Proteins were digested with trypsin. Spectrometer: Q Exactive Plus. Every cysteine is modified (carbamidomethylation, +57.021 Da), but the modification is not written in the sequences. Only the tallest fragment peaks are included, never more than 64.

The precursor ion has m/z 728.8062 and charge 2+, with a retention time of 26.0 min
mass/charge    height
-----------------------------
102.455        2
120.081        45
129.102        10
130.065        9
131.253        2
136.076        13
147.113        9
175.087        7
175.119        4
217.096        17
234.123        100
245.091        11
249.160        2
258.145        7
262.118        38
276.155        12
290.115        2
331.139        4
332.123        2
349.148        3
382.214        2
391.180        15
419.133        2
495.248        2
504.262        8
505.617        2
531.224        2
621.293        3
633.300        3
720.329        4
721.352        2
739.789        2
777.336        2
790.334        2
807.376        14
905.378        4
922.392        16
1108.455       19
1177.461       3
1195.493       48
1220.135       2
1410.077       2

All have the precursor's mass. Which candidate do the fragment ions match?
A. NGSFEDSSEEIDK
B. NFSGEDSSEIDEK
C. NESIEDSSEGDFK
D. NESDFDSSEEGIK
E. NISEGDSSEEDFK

NFSGEDSSEIDEK, labeled B. Tally of matched b and y ions: 7 for A, 12 for B, 1 for C, 1 for D and 2 for E.

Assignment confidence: 0.99
Explained peaks:
120.081 → imm(F)
129.102 → y1-H2O
147.113 → y1
234.123 → a2
245.091 → b2-NH3
258.145 → y2-H2O
262.118 → b2
276.155 → y2
331.139 → b3-H2O
332.123 → b3-NH3
349.148 → b3
391.180 → y3
504.262 → y4
633.300 → y5
720.329 → y6
790.334 → y7-NH3
807.376 → y7
905.378 → y8-NH3
922.392 → y8
1108.455 → y10
1177.461 → y11-H2O
1195.493 → y11